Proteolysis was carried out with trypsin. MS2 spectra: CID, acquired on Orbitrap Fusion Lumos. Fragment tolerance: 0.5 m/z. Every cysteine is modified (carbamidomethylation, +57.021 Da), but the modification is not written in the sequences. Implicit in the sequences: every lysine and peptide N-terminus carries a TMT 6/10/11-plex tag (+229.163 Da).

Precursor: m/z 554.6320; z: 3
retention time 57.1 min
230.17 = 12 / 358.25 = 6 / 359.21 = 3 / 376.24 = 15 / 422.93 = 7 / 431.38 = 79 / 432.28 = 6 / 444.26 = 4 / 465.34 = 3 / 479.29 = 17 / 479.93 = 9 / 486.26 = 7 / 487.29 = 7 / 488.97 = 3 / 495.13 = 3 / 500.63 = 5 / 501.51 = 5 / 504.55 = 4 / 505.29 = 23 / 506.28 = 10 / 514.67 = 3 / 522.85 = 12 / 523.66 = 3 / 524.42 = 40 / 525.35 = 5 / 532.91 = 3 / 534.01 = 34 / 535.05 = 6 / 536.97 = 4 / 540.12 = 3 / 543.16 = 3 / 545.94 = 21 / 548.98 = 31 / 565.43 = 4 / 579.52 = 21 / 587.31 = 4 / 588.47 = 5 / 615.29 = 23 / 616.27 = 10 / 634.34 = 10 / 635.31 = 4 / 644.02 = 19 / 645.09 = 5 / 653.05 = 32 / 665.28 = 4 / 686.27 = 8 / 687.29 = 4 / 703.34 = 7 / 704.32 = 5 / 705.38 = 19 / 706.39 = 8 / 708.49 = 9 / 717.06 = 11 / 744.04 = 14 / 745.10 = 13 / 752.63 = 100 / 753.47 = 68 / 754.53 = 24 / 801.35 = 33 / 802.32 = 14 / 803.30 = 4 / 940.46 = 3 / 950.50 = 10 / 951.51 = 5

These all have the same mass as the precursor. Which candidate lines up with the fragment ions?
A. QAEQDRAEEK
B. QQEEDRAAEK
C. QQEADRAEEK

The answer is C. Matches among the b and y ions: 14 for A, 12 for B and 18 for C.

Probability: 99%
Explained peaks: 376.24 = y(1) | 431.38 = y(5)++ | 479.29 = b(6)++ | 486.26 = b(2) | 488.97 = y(6)++ | 505.29 = y(2) | 506.28 = y(2) M+1 | 524.42 = y(7)++ | 548.98 = p-H2O+++ | 579.52 = b(8)++ | 587.31 = a(3) | 615.29 = b(3) | 616.27 = b(3) M+1 | 634.34 = y(3) | 635.31 = y(3) M+1 | 644.02 = b(9)++ or y(9)-H2O++ | 653.05 = y(9)++ | 686.27 = b(4) | 705.38 = y(4) | 706.39 = y(4) M+1 | 801.35 = b(5) | 802.32 = b(5) M+1 | 940.46 = b(6)-NH3